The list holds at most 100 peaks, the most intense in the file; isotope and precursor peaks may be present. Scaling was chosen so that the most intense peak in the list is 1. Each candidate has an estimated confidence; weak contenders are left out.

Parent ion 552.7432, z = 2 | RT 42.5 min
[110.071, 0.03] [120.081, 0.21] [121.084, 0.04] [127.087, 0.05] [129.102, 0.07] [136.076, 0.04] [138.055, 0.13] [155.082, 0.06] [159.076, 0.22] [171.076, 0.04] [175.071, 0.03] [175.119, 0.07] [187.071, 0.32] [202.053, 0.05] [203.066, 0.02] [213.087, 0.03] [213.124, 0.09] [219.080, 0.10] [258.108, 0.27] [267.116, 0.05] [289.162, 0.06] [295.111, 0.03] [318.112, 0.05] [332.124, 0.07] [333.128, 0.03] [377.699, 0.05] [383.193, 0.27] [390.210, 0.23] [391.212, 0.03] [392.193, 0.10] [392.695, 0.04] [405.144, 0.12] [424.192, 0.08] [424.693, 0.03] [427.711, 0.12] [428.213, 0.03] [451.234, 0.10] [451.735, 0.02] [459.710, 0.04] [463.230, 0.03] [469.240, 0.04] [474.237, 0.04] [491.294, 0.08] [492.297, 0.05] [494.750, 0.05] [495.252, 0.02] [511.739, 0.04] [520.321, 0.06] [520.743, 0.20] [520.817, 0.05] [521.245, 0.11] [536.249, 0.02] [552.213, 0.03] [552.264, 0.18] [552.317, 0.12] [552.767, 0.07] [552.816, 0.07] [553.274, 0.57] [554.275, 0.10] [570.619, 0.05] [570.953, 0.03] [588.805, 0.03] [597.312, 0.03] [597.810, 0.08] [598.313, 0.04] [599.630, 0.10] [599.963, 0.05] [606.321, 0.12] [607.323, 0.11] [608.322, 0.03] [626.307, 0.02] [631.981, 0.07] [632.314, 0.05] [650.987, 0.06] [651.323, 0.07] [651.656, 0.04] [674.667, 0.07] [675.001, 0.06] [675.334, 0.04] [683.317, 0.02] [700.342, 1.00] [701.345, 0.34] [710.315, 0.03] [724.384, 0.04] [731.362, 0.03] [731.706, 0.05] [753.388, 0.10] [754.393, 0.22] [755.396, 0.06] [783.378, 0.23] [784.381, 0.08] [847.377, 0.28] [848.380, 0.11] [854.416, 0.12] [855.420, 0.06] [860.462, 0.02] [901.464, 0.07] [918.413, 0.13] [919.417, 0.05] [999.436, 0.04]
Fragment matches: 120.081 Imm-F | 121.084 Imm-F isotope | 136.076 Imm-Y | 159.076 a2 | 175.119 y1 | 187.071 b2 | 219.080 AM[+15.9949] internal | 258.108 b3 | 267.116 M[+15.9949]F-CO internal | 289.162 y2 | 295.111 M[+15.9949]F internal | 390.210 y3 | 391.212 y3 isotope | 392.193 y6-CH4SO++ | 392.695 y6-CH4SO++ isotope | 405.144 b4 | 424.192 y6++ | 424.693 y6++ isotope | 427.711 y7-CH4SO++ | 428.213 y7-CH4SO++ isotope | 459.710 y7++ | 520.743 precursor-CH4SO++ | 521.245 precursor-CH4SO++ isotope | 536.249 y4-NH3 | 683.317 y5-NH3 | 700.342 y5 | 701.345 y5 isotope | 783.378 y6-CH4SO | 784.381 y6-CH4SO isotope | 847.377 y6 | 848.380 y6 isotope | 854.416 y7-CH4SO | 855.420 y7-CH4SO isotope | 918.413 y7 | 919.417 y7 isotope
Top candidate: DAAM[+15.9949]FYTNR, probability 99%
PTMs: oxidation on M4
Chemical formula: C47H69N13O16S
Calculated mass: 1103.4706 Da
Precursor mass error: +1.1 ppm
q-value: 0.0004
Source protein: Adenylyl cyclase-associated protein 1 (CAP1, Q01518)
Protein positions: 159-167
Taxon: Homo sapiens

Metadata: The material is from Homo sapiens. Was there a digestion step? No, the peptides were measured without protease treatment. Precursors were fragmented using HCD; instrument: Orbitrap Fusion Lumos.